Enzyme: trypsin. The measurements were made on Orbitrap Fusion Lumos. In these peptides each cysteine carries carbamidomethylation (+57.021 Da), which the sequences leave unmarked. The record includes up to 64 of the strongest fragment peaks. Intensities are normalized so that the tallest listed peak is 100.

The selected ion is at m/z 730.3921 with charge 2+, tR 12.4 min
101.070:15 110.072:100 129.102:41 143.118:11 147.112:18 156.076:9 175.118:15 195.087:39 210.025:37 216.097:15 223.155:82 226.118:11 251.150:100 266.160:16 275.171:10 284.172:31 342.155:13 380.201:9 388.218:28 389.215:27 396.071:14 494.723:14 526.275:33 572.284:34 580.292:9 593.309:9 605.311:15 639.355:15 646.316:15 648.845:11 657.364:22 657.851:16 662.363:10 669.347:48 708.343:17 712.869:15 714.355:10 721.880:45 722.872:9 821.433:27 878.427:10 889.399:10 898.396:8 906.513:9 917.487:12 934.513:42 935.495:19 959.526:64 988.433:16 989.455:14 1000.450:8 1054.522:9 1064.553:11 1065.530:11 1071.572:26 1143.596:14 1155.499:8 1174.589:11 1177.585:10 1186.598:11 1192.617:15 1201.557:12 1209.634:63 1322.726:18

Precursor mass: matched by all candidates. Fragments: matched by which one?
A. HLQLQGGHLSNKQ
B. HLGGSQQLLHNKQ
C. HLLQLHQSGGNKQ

B, HLGGSQQLLHNKQ.

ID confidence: near certain, 99%
Annotated peaks:
* 101.070 = Imm-Q
* 110.072 = Imm-H
* 216.097 = int(SQ)
* 223.155 = a2
* 251.150 = b2
* 275.171 = y2
* 389.215 = y3
* 526.275 = y4
* 580.292 = b6
* 593.309 = b11++
* 605.311 = y11++
* 639.355 = y5
* 648.845 = b12-NH3++
* 657.364 = b12++
* 708.343 = b7
* 721.880 = parent-NH3++
* 821.433 = b8
* 906.513 = a9
* 917.487 = b9-NH3
* 934.513 = b9
* 1071.572 = b10
* 1192.617 = y11-NH3
* 1209.634 = y11
* 1322.726 = y12